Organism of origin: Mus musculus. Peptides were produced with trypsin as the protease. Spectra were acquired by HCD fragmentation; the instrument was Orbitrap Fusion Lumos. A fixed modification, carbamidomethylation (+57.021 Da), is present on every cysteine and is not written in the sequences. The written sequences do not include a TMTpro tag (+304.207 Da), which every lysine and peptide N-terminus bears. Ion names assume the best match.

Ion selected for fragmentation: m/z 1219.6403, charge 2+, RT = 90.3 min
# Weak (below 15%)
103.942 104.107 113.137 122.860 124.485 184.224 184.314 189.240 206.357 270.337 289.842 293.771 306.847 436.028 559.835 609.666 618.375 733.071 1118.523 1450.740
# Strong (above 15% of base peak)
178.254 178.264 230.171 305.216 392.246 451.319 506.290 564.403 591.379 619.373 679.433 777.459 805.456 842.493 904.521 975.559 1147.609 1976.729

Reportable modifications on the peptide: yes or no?
None to report.

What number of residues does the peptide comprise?
Its length is 16 residues.

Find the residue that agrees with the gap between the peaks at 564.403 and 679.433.
The gap amounts to 115.030; the matching residue is aspartate (D) at residue mass 115.027.

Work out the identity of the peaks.
y1 +K at 451.319, y2 +I at 564.403, y3 +D at 679.433, y4 +Y at 842.493, b1 +S at 392.246, b2 +N at 506.290, b3 +I at 619.373, b4 +W at 805.456, b5 +V at 904.521, b6 +A at 975.559, b8 +GD at 1147.609, a3 at 591.379, a4 at 777.459, cleaved tag at 305.216

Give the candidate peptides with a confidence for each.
{"SNIWVAGDAACFYDIK": "99%"}

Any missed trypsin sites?
None.

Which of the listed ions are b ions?
b1, b2, b3, b4, b5, b6 and b8.

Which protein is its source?
Apoptosis-inducing factor 1, mitochondrial (Aifm1, Q9Z0X1), residues 430 to 445; number of other genes with the same peptide: 1.